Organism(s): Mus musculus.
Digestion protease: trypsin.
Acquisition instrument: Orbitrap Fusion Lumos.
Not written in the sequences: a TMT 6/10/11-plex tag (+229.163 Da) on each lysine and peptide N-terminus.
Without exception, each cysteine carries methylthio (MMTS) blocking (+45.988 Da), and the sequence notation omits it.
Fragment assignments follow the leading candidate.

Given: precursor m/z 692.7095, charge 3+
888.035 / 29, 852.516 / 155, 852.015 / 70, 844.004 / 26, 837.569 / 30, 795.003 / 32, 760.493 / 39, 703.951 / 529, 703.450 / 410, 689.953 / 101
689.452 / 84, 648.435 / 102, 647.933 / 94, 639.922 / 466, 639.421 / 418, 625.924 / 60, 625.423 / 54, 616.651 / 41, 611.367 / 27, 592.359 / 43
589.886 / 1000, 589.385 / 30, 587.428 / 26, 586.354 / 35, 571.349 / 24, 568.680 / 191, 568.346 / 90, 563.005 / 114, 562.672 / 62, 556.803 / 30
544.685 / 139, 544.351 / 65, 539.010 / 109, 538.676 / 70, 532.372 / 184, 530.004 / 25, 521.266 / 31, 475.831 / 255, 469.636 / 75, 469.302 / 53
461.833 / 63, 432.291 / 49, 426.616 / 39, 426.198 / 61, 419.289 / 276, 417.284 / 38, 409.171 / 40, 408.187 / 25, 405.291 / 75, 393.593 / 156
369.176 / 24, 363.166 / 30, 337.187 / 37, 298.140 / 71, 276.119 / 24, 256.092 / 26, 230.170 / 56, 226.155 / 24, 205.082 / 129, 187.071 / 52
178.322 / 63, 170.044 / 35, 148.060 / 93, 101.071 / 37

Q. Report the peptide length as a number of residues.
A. 14 amino acid residues.

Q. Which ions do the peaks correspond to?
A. Q immonium at 101.071, y1 at 148.060, y2-H2O at 187.071, y2 at 205.082, intact tag at 230.170, y3 at 276.119, b3²⁺ at 419.289, b4²⁺ at 475.831, b5²⁺ at 532.372, b1 at 587.428, b6²⁺ at 589.886, b7²⁺ at 639.421, b7²⁺ iso1 at 639.922, b8²⁺ at 703.450, b8²⁺ iso1 at 703.951, b3 at 837.569, b11-H3PO4²⁺ at 852.015

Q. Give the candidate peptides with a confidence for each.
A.
1) KLHIIDVQLS[+79.9663]DAGE (99%)

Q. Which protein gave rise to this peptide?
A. Titin (Ttn, A2ASS6), residues 12963 to 12976.